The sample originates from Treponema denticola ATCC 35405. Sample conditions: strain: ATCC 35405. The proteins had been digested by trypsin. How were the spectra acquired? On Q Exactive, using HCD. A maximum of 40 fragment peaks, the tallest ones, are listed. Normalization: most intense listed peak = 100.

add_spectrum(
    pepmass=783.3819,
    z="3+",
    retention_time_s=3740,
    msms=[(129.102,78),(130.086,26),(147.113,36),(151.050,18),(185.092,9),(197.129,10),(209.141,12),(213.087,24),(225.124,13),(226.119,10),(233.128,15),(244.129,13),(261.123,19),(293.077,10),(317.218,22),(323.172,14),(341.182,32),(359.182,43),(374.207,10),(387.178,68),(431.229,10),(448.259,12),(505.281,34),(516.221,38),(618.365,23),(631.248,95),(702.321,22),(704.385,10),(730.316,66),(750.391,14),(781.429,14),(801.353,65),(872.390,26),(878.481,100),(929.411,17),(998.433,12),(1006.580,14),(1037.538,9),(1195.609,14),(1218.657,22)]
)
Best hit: no confident match